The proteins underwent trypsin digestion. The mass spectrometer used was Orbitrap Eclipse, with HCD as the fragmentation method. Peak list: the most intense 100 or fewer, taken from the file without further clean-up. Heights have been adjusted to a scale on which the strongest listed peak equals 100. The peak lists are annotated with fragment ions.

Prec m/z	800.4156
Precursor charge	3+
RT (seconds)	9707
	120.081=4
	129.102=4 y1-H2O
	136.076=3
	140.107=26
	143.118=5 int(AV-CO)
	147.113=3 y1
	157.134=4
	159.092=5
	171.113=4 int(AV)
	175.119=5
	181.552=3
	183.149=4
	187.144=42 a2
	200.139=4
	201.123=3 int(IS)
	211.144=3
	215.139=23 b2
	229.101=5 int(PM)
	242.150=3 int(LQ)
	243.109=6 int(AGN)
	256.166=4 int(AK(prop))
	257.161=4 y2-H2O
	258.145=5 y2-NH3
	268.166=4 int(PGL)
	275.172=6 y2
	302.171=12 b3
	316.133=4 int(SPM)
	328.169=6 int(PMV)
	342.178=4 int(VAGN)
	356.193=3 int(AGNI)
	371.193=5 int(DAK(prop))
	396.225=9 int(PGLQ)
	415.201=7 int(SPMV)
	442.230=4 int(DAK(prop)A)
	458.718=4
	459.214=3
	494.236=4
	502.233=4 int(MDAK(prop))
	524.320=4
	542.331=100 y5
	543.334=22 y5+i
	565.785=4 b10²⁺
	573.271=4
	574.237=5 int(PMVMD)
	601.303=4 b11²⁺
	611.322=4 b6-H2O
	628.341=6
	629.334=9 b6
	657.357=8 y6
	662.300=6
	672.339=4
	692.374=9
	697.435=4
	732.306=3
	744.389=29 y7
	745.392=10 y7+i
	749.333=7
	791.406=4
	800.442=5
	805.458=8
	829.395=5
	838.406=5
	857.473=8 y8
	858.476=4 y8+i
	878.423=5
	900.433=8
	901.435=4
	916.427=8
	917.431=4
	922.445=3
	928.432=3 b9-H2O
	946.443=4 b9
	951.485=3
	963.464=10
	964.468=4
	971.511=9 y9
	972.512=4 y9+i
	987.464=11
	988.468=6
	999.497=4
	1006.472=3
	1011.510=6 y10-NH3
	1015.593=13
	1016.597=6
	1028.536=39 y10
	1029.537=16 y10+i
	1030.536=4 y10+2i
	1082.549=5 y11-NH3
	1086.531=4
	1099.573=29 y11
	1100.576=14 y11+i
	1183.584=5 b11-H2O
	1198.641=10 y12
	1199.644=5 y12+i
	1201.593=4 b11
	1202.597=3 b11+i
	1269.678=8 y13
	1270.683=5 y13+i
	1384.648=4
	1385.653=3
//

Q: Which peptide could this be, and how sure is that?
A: TISPMVMDAK(prop)AVAGNISDPGLQK [90%]

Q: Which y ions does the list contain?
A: y1, y2, y5, y6, y7, y8, y9, y10, y11, y12 and y13.